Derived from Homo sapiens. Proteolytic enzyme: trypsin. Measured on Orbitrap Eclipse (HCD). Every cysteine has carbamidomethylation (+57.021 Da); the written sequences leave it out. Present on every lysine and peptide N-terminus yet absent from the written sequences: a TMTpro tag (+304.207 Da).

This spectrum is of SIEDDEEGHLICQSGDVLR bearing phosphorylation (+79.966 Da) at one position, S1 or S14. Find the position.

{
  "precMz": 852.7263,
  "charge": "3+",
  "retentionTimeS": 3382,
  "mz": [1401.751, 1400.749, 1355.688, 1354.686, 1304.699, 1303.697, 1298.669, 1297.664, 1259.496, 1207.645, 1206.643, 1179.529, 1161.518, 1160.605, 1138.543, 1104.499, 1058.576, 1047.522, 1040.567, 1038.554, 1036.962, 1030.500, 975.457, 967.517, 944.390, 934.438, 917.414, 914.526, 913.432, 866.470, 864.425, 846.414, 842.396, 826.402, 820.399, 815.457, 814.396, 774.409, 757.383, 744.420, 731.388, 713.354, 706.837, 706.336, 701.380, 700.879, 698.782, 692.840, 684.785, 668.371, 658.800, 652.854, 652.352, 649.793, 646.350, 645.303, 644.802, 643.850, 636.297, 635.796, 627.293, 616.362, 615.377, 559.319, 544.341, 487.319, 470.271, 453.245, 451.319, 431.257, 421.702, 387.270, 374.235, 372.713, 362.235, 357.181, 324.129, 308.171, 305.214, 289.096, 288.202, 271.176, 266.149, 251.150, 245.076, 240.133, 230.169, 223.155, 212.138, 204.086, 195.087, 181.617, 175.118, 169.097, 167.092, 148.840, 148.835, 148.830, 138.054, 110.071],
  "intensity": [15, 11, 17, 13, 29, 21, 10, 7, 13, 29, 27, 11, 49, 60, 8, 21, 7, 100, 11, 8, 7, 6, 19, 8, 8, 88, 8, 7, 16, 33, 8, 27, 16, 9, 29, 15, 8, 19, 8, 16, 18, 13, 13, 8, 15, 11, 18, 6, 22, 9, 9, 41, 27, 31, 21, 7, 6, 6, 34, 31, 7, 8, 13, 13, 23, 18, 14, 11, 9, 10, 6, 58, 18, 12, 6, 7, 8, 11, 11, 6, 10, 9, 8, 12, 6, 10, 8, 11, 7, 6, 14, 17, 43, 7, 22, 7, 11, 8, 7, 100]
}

The site is S1: S(+79.97)IEDDEEGHLICQSGDVLR. The ions y8 at 934.438, y9 at 1047.522 and y10 at 1160.605 fit S1 and not S14.

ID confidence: secure
Annotation: 110.071 -> imm(H); 167.092 -> int GH-28; 175.118 -> y1; 195.087 -> int GH; 223.155 -> int HL-28; 245.076 -> int ED; 251.150 -> int HL; 271.176 -> y2-17; 288.202 -> y2; 289.096 -> int CQ; 305.214 -> tag ion; 308.171 -> int GHL; 324.129 -> int EGH; 387.270 -> y3; 487.319 -> b2-98; 559.319 -> y5; 616.362 -> b3-98; 646.350 -> y6; 649.793 -> b9-98^2; 698.782 -> b9^2; 706.336 -> b10-98^2; 706.837 -> b10-98^2+i; 731.388 -> b4-98; 757.383 -> y7-17; 774.409 -> y7; 846.414 -> b5-98; 917.414 -> y8-17; 934.438 -> y8; 944.390 -> b5; 975.457 -> b6-98; 1030.500 -> y9-17; 1047.522 -> y9; 1104.499 -> b7-98; 1160.605 -> y10; 1161.518 -> b8-98; 1259.496 -> b8; 1297.664 -> y11; 1298.669 -> y11+i; 1354.686 -> y12; 1355.688 -> y12+i